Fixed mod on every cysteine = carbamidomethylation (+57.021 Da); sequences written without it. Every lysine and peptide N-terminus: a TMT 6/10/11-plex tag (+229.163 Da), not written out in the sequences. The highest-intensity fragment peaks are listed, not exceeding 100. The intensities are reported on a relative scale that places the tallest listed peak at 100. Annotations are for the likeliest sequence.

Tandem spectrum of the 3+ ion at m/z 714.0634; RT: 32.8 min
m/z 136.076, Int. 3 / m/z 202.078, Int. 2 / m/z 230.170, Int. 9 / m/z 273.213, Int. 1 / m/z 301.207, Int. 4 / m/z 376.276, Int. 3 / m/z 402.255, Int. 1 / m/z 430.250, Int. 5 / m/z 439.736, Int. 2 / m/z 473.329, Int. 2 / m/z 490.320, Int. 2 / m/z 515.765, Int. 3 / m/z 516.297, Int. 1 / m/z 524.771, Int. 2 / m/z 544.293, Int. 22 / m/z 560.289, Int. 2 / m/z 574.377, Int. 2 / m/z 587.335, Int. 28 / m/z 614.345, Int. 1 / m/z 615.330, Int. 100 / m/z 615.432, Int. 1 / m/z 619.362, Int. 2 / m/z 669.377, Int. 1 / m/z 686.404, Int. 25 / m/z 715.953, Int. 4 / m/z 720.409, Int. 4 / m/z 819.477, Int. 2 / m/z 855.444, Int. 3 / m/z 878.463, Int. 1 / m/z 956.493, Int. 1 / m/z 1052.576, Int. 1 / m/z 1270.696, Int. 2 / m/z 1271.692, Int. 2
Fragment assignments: y(1) +K at 376.276; y(2) +N at 490.320; y(3) +E at 619.362; y(4) +T at 720.409; y(5) +V at 819.477; b(5) at 878.463; Imm-Y at 136.076; cleaved tag at 230.170
Rank 1: M[+15.9949]IPQYTSAALVTENK
Est. probability: 0.95
Could also be: n/a
Molecular formula: C89[13C]8H160N20[15N]2O29S; Monoisotopic mass: 2139.1651 Da; Precursor mass error: +1.5 ppm; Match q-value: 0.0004; Neutral mass: 2139.168 Da; Stretches of unproven order: M1-Y5, T6-L10

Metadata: Sample species: Chryseobacterium sp. P567. Conditions of this sample: strain: WX1; material: cells; time: 24 h; medium: doxycycline degradation medium. The proteins were cleaved with trypsin. Instrument: Orbitrap Exploris 480 (fragmentation by HCD).